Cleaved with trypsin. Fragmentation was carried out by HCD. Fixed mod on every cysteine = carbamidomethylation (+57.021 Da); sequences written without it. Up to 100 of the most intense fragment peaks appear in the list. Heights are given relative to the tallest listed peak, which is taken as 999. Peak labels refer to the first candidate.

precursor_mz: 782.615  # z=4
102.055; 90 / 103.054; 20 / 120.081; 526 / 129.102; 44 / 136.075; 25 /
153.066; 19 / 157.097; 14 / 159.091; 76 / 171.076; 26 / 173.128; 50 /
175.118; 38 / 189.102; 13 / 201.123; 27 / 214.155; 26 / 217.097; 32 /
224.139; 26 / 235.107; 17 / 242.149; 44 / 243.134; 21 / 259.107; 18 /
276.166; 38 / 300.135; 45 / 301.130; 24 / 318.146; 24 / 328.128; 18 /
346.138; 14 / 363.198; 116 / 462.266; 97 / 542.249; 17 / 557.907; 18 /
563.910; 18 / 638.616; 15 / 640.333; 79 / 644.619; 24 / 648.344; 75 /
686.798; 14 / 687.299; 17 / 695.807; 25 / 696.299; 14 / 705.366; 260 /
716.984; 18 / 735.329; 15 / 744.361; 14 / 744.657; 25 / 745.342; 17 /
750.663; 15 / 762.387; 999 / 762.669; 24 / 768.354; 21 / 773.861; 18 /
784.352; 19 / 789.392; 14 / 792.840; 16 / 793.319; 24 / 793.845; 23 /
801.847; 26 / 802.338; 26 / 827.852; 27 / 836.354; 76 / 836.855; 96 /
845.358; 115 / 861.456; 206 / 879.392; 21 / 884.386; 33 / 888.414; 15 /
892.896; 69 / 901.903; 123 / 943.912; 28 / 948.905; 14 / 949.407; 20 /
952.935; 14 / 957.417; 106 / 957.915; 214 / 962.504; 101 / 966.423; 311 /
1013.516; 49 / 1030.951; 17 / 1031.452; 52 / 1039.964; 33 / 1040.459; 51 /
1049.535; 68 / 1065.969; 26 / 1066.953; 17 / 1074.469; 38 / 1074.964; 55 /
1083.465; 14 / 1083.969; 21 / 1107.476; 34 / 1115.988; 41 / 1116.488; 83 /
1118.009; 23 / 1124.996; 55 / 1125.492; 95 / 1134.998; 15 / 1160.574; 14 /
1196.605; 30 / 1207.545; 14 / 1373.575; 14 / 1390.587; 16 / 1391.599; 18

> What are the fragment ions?
y1+ +R	175.118
y2+ +T	276.166
y3+ +S	363.198
y4+ +V	462.266
y5+ +W	648.344
y6+ +G	705.366
y7+ +G	762.387
y8+ +V	861.456
y9+ +T	962.504
y10+ +S	1049.535
y11+ +F	1196.605
b2+ +QL	242.149
b8+	966.423
b12++	695.807
b14++ +PD	801.847
b15++ +S	845.358
b15+++	563.910
b16++ +L	901.903
b17+++ +E	644.619
b18++ +F	1039.964
b19++ +S	1083.465
b2-H2O+	224.139
b8-NH3+	949.407
b10-NH3+	1107.476
b12-NH3+	1373.575
b12-H2O++	686.798
b12-NH3++	687.299
b13-H2O++	735.329
b14-H2O++	792.840
b15-H2O++	836.354
b15-NH3++	836.855
b16-H2O++	892.896
b17-H2O++	957.417
b17-NH3++	957.915
b18-H2O++	1030.951
b18-NH3++	1031.452
b19-H2O++	1074.469
b19-NH3++	1074.964
b20-H2O++	1124.996
b20-NH3++	1125.492
a2+	214.155
internal-VG-CO	129.102
internal-VG	157.097
internal-SL-CO	173.128
internal-SL	201.123
internal-FS-H2O	217.097
internal-FS	235.107
internal-LE	243.134
internal-GGW	301.130
internal-PDSLE	542.249
imm E	102.055
imm F	120.081
imm Y	136.075
imm W	159.091
b18++ iso1	1040.459
b19++ iso1	1083.969

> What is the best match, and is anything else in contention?
QLKESGYCTGHEPDSLEFSTVGGWVSTR
Match confidence: confident

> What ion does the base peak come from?
m/z 762.387 is assigned as y7+, that is, the last 7 residues (GGWVSTR), charge 1+.

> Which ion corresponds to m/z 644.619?
Assignment for m/z 644.619: b17+++, i.e. the first 17 residues (QLKESGYCTGHEPDSLE), charge 3+.

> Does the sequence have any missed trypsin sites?
missed=1; after K3.

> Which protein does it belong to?
Alkyldihydroxyacetonephosphate synthase, peroxisomal (AGPS, O00116), residues 290 to 317.